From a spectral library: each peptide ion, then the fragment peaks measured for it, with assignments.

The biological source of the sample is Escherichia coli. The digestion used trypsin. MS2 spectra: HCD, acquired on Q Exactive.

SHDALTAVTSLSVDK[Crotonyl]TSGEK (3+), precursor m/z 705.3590
110.0716 79 "imm. H"
129.1026 128 "y1-H2O"
130.0865 122 "y1-NH3"
136.0761 93
147.1130 211 "y1"
152.1071 1000
159.1127 79
169.1338 78
171.0762 96
173.1285 95 "int. VT-CO"
175.1191 63
183.1128 55 "int. VT-H2O"
187.0718 76 "int. DA"
201.1239 126 "int. VT"
225.0985 133 "b2"
251.1496 84
254.1504 80
260.1973 68
270.1453 59
312.1572 78 "int. DK[Crotonyl]"
333.1761 119 "y3"
339.6632 147 "b7-H2O++"
340.1245 66 "b3"
348.6700 90 "b7++"
398.2035 135 "b8++"
411.1619 125 "b4"
420.2094 227 "y4"
439.7225 149 "b9-H2O++"
448.7260 86 "b9++"
474.2323 113
483.2377 81 "b10-H2O++"
521.2567 206 "y5"
524.2466 85 "b5"
597.4096 54
607.2826 369 "b6-H2O"
625.2941 127 "b6"
678.3205 289 "b7-H2O"
696.3320 499 "b7"
717.3783 171 "y6"
727.3578 55
731.3365 61
753.4940 83
777.3874 59 "b8-H2O"
795.3992 309 "b8"
798.3963 57
801.4521 67
802.4517 68
832.4042 421 "y7"
845.3765 171
878.4435 85 "b9-H2O"
884.5485 81
931.4744 250 "y8"
944.4520 69
945.4558 103
947.4587 81
965.4648 80 "b10-H2O"
1018.5057 506 "y9"
1052.5308 75
1054.5930 103
1055.5947 129
1123.5754 73
1131.5864 85 "y10"
1218.6208 68 "y11"
1319.6486 54
Match probability: 0.99

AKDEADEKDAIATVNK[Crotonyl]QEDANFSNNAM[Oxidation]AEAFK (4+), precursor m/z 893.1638
103.0548 79
120.0811 749 "imm. F"
129.1025 595 "y1-H2O"
130.0867 145 "y1-NH3"
147.1128 283 "y1"
152.1071 1000
159.0765 72
200.1393 159 "b2"
202.0828 77 "int. SN"
234.1250 77
245.0771 74 "int. DE"
258.1099 69 "int. QE"
294.1810 329 "y2"
311.1715 226 "int. NK[Crotonyl]"
315.1683 104 "b3"
325.1877 111 "int. K[Crotonyl]Q"
355.1249 44
365.2199 317 "y3"
439.2329 97 "int. NK[Crotonyl]Q"
494.2623 186 "y4"
499.2891 74
515.2511 87 "b5"
537.2431 116 "b10++"
565.3022 244 "y5"
579.7863 126
589.9647 170 "b16+++"
593.7812 152 "b11++"
615.3035 110
629.3019 163 "b12++"
630.2767 187 "b6"
670.8258 121 "b13-H2O++"
679.8257 119 "b13++"
712.3381 178 "y6"
719.3726 77 "y7-CH4SO"
720.3595 153 "b14-H2O++"
729.3588 143 "b14++"
759.3209 97 "b7"
783.3694 301 "y7"
786.3849 113 "b15++"
794.8967 90
833.4141 69 "y8-CH4SO"
883.9406 225
884.4418 307 "b16++"
897.4174 184 "y8"
947.4573 102 "y9-CH4SO"
948.4615 119 "b17++"
954.4453 70
995.4444 66
1011.4608 204 "y9"
1034.4856 142 "y10-CH4SO"
1070.5095 73 "b19++"
1073.4666 139 "b10"
1081.4636 82 "y10-NH3"
1098.4889 403 "y10"
1100.4839 111
1163.0449 122 "b21++"
1181.5543 70 "y11-CH4SO"
1186.5627 182 "b11"
1245.5496 119 "y11"
1257.5916 116 "b12"
1358.6500 77 "b13"
1359.6143 108 "y12"
1360.5990 102
1457.7067 91 "b14"
Match probability: 0.99

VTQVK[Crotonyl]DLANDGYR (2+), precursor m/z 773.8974
101.0713 563 "imm. Q"
102.6031 37
119.0817 50
124.3949 30
128.1076 85
129.0660 30
152.1071 646
155.1178 27
169.1333 108
173.1283 150 "a2"
175.1196 146 "y1"
182.1284 27
183.1128 358 "b2-H2O"
200.1392 221 "int. QV-CO"
201.1247 118 "b2"
212.1033 53 "int. TQ-H2O"
228.1347 83 "int. QV"
230.1140 267 "int. TQ"
240.0972 124
283.1767 23
296.1962 117 "int. VK[Crotonyl]"
311.1716 610 "b3-H2O"
312.1554 91 "b3-NH3"
312.1803 26
313.1539 56
329.1819 434 "b3"
338.1830 21 "y2"
395.2037 1000 "y3"
395.2574 25
400.2561 74 "a4"
407.2286 119
411.2233 142 "b4-NH3"
424.2554 58 "int. QVK[Crotonyl]"
425.2405 64 "int. K[Crotonyl]DL"
428.2548 127 "b4"
464.2251 110
492.2191 83 "y4-H2O"
493.2020 48 "y4-NH3"
507.2945 23
510.2305 323 "y4"
521.2715 58
522.2573 153
525.3054 65 "int. TQVK[Crotonyl]"
537.8320 22
560.2755 57 "y9++"
607.2455 80 "y5-NH3"
624.2760 299 "y5"
624.3715 46 "b5"
625.2716 80
664.8350 264 "y11-H2O++"
678.2814 52 "y6-NH3"
695.3121 484 "y6"
791.3679 30 "y7-NH3"
808.3962 453 "y7"
906.3939 69 "y8-NH3"
923.4217 886 "y8"
1102.5104 69 "y9-NH3"
1103.5297 25
1119.5452 802 "y9"
1201.6006 20 "y10-NH3"
1218.6132 455 "y10"
1220.6016 70
1329.6348 64 "y11-NH3"
1346.6530 65
Match probability: 0.99

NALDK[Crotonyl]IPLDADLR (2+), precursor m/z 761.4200
101.0714 36
102.0553 29
110.0716 98
120.0810 101
129.1025 76
130.0866 37
136.0755 97
141.0658 41
143.1183 23
147.1129 55
152.1071 912
158.0925 172 "a2"
159.0921 43
169.1336 67
171.1130 25
175.1192 134 "y1"
185.1651 28
186.0874 206 "b2"
187.1439 33
197.1290 25
201.1236 32 "int. LD-CO"
215.1391 52
216.0980 27
227.1026 24
229.1184 27 "int. LD"
233.1645 44
240.1345 39
254.1491 37
261.1594 29
271.1766 36 "a3"
281.1604 29 "b3-H2O"
282.1450 36 "b3-NH3"
282.2166 43
288.2030 449 "y2"
299.1712 160 "b3"
311.1718 31
312.1553 117 "int. DK[Crotonyl]"
315.2029 30
344.1978 25
414.1985 64 "b4"
425.2397 168 "int. LDK[Crotonyl]"
431.2274 35
467.3008 25
474.2675 123 "y4"
496.2774 24 "int. ALDK[Crotonyl]"
497.2318 60
512.2337 33 "int. PLDAD"
589.2930 37 "y5"
592.3074 24 "b5-H2O"
593.2968 50 "b5-NH3"
610.3201 125 "b5"
782.4094 30 "y7-NH3"
799.4310 1000 "y7"
873.4113 23
912.5150 168 "y8"
928.5068 51
982.4284 22
1029.5402 41
1045.5677 24
1108.6399 86 "y9"
1223.6633 129 "y10"
1225.6572 27
1336.7545 27 "y11"
1337.7412 24
Match probability: 0.99

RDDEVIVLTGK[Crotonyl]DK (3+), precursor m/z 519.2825
102.0552 62 "imm. E"
110.0717 89
120.0810 596
129.1025 108 "y1-H2O"
130.0867 68 "y1-NH3"
133.0859 67
136.0761 97
140.0706 83
140.1435 263
147.1130 113 "y1"
149.0448 57
152.1071 1000
167.0553 118
169.1332 79
173.0921 59
175.1191 182
185.0919 71
185.1649 125
191.1181 90
213.1597 69
215.1384 57
219.1131 55
254.1506 79
262.1390 130 "y2"
299.0616 327
344.9762 78
355.1961 88 "int. TGK[Crotonyl]"
359.0287 50
363.1972 59
369.1767 56 "int. GK[Crotonyl]D"
387.1621 99 "b3"
409.1701 60
415.0377 86
441.4167 66
457.3204 50
458.2594 52 "y3"
462.2660 53
470.2257 78 "int. TGK[Crotonyl]D"
497.4819 100
515.2814 313 "y4"
516.2065 369 "b4"
571.3616 77
586.3665 81
587.2761 112 "a5"
607.3309 58
609.3293 96
610.3366 106
615.2734 677 "b5"
616.3430 413
656.3911 56
657.4008 93
658.4073 104
700.3611 204 "y12++"
711.3940 51 "y6-H2O"
728.3574 567 "b6"
729.4216 299 "y6"
730.4081 57
742.6847 49
799.4348 96 "a7"
805.4699 75
827.4244 249 "b7"
828.4780 178 "y7"
854.8163 81
897.8149 58
Match probability: 0.99

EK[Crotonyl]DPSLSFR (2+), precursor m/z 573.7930
102.0552 46 "a1"
104.0531 12
110.0716 36
120.0808 25 "imm. F"
127.0866 21
129.1024 147
130.0865 20
136.0760 86
138.0913 11
147.1126 43
152.1071 1000
157.0977 27 "int. PS-CO"
157.1338 122
169.1334 42
175.1192 118 "y1"
185.0922 41 "int. PS"
185.1287 173
197.1288 13
205.0967 11
215.1392 23
225.1235 72
226.1183 51
229.1182 10
244.1289 50
249.1588 12
256.1656 78
280.1656 52
289.1874 10
298.1772 12 "a2"
308.1605 295 "b2-H2O"
312.1552 34 "int. K[Crotonyl]D"
322.1409 23
322.1873 36 "y2"
326.1720 40 "b2"
340.1508 48
353.6979 87 "y6++"
392.1908 13 "y3-NH3"
395.1919 20
399.2085 29
409.2192 142 "y3"
423.1870 156 "b3-H2O"
436.7339 23
441.1983 31 "b3"
470.2458 38
488.2929 46
522.3063 62 "y4"
552.3367 33
583.3295 37
609.3361 112 "y5"
609.8535 10
675.3705 33
688.3766 44 "y6-H2O"
689.3665 31 "y6-NH3"
706.3888 873 "y6"
767.4247 13
779.4462 34
821.4177 187 "y7"
872.4589 33
975.5736 217
1103.6500 12
Match probability: 0.99